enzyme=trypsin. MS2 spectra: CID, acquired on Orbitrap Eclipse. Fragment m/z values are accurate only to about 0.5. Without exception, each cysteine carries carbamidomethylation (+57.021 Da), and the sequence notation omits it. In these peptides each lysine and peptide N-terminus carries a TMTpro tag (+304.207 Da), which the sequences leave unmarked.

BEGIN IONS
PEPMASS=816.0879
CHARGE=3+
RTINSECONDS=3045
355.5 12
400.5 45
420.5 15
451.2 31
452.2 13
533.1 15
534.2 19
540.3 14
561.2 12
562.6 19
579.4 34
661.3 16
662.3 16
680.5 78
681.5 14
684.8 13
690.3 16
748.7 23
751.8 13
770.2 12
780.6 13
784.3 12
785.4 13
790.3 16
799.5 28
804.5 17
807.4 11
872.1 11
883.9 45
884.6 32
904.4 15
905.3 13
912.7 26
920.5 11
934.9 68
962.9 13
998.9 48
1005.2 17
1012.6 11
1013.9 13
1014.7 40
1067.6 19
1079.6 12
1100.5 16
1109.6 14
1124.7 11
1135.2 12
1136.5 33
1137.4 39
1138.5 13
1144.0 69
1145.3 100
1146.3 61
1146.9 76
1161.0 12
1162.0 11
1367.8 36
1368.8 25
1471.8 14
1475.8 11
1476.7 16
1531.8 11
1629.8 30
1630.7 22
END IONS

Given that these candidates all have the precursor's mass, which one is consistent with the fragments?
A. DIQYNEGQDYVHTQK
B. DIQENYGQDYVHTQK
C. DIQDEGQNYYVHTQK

B
b and y ions matched to peaks: 18 for A, 20 for B and 16 for C.

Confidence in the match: 99%
Peak labels:
ion	m/z
y1	451.2
y1 13C	452.2
y2	579.4
y8++ or y3-H2O	662.3
y3	680.5
y3 13C	681.5
b9++	684.8
y9++	690.3
b4	790.3
y4-H2O	799.5
b12++	883.9
b5	904.4
b13++	934.9
b14++	998.9
y14-H2O++	1005.2
y14++	1013.9
b6	1067.6
y6	1079.6
b7	1124.7
b9	1367.8
b9 13C	1368.8
b11	1629.8
b11 13C	1630.7